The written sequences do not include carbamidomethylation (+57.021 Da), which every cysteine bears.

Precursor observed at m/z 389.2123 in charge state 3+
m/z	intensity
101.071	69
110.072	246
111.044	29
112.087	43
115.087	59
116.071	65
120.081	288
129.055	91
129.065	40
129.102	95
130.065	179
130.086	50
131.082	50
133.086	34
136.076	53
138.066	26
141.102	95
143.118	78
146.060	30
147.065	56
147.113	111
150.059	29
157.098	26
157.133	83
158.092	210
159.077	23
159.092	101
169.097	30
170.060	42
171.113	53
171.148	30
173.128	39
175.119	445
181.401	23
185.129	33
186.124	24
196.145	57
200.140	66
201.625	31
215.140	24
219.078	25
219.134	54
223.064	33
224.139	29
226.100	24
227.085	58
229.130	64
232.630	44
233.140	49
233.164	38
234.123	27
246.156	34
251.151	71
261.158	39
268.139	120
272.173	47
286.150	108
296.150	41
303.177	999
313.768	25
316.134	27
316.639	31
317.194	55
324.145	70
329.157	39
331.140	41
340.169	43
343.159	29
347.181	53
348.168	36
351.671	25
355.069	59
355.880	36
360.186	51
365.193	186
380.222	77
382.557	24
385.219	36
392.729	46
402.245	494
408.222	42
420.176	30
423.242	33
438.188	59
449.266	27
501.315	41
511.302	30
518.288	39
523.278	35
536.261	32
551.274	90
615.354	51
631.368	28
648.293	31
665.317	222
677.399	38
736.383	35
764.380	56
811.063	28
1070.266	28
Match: NLHWNVVGAR - 0.99
Elemental formula: C52H80N18O13; Calculated mass: 1164.6152 Da; Explained intensity: 56%; Backbone bonds with an ion: 7 of 9; Observed mass: 1164.615 Da; Cleavage: one end was not made by the enzyme
Annotated peaks:
y3: 303.177
y4: 402.245
y1: 175.119
H immonium: 110.072
b5: 665.317
y1-NH3: 158.092
b3: 365.193
y3-NH3: 286.150
W immonium: 159.092
internal VG-CO: 129.102
b4: 551.274
internal LH: 251.151
internal HW: 324.145
internal GA-CO: 101.071
a2: 200.140
y2-NH3: 229.130
internal HWN: 438.188
b6: 764.380
b3-H2O: 347.181
y6: 615.354
R-NH3 immonium: 112.087
y5: 501.315
internal HW-CO: 296.150
internal GA: 129.065
y4-NH3: 385.219
b3-NH3: 348.168
a4: 523.278
a6: 736.383
y2: 246.156
y4++: 201.625
b5-NH3: 648.293
internal VG: 157.098

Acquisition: Protease: trypsin. The instrument in this experiment was Q Exactive HF; ions were fragmented by HCD.